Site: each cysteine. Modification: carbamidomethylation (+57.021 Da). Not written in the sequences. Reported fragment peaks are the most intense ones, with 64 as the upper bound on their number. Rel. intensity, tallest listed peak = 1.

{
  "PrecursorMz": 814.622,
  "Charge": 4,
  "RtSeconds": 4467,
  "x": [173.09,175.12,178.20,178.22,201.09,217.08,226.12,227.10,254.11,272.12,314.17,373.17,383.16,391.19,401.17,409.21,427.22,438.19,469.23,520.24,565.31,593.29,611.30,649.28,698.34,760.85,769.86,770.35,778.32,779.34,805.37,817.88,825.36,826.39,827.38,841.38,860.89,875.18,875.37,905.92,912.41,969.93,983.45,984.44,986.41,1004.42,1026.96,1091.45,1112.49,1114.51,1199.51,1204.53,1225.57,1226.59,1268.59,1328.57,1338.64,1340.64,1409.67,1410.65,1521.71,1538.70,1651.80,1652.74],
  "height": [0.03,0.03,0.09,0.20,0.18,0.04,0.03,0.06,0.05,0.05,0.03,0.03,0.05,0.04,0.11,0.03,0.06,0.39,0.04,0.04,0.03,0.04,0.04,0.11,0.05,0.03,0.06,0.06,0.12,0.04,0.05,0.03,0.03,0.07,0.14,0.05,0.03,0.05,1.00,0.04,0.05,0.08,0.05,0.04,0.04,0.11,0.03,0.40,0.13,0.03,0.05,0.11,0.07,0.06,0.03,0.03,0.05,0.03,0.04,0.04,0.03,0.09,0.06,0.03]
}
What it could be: {"EAAEPLSEPK[GG]EDQEAAELLSEPEEESER": "high"}
Chemical formula: C134H211N35O59
Share of listed intensity explained: 70%
Protein match: E3 ubiquitin-protein ligase RNF213 (RNF213, Q63HN8)
Observed mass: 3254.459 Da
Stretches of unproven order: E1-A2, P5-L6, P9-D12, E14-E17, S26-E27
Labelled peaks: 173.09 = a2+; 175.12 = y1+; 201.09 = b2+; 217.08 = int SE; 227.10 = int EP; 254.11 = b3-H2O+; 272.12 = b3+; 314.17 = int AEL; 373.17 = a4+; 383.16 = b4-H2O+; 391.19 = y3+; 401.17 = b4+; 427.22 = int EPLS; 438.19 = y7++; 520.24 = y4+; 593.29 = b6-H2O+; 611.30 = b6+; 649.28 = y5+; 698.34 = b7+; 760.85 = b13-H2O++; 769.86 = b13++; 778.32 = y6+; 825.36 = b14-H2O++; 827.38 = b8+; 860.89 = b15-H2O++; 875.37 = y7+; 969.93 = b17++; 986.41 = y8-H2O+; 1004.42 = y8+; 1091.45 = y9+; 1204.53 = y10+; 1410.65 = b12+; 1538.70 = b13+

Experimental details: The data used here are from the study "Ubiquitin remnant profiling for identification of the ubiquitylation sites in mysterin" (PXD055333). Organism(s): Homo sapiens. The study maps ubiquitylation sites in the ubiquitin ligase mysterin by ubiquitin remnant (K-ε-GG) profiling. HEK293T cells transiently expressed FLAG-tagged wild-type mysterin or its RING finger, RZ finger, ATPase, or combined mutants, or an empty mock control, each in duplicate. The sample: strain: HEK293T; material: cells; genotype: mysterin wild type overexpression; extract: K-ε-GG ubiquitin remnant peptide enrichment. Enzyme used for proteolysis: trypsin. Spectra from Orbitrap Fusion Lumos, fragmentation method HCD.